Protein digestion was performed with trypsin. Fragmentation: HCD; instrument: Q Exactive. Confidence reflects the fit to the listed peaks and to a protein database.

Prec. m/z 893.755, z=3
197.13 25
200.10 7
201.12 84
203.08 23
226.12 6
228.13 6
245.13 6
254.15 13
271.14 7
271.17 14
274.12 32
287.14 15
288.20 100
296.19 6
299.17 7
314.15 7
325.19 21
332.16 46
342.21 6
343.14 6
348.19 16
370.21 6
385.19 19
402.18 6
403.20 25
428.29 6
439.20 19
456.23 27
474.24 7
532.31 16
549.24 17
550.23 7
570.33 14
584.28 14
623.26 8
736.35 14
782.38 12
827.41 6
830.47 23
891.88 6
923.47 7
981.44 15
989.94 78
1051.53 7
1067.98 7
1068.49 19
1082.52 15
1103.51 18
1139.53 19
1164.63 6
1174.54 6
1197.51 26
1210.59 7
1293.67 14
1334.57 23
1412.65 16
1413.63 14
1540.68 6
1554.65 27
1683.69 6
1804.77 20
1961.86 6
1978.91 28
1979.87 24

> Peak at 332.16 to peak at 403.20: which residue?
Peak-to-peak difference 71.04; matches alanine (A), residue mass 71.04.

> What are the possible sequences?
* SIMAAAGVPVVEGYHGKDQSDQC(triox)LR 0.90

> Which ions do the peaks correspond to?
288.20,y2
201.12,b2
989.94,y17(2+)
332.16,b3
274.12,int MAA
456.23,b5-H2O
1554.65,y13
1197.51,y10
403.20,b4
197.13,int VP
203.08,int MA
1334.57,y11
325.19,int AGVP
439.20,y3
385.19,b4-H2O
1103.51,y20(2+)
549.24,y4-H2O
981.44,y17-NH3(2+)
584.28,b7-H2O
271.17,y2-NH3
254.15,int GVP
1067.98,y19(2+)
314.15,b3-H2O
299.17,int AAGV
550.23,y4-NH3
474.24,b5
271.14,int AAAG
200.10,int AAG
296.19,int VPV
1961.86,y17-NH3
228.13,int AGV
245.13,int IM
1683.69,y14
1174.54,y22(2+)
891.88,y15(2+)

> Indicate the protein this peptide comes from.
Methylcrotonoyl-CoA carboxylase subunit alpha, mitochondrial (Mccc1, Q99MR8), residues 164 to 188.

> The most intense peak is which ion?
Peak m/z 288.20 -> y2: the last 2 residues (LR), charge 1+.

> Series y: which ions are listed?
y2, y3, y10, y11, y13, y14, y15, y17, y19, y20 and y22.

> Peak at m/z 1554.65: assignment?
The peak at m/z 1554.65 is assigned to y13, which represents the last 13 residues (GYHGKDQSDQCLR), charge 1+.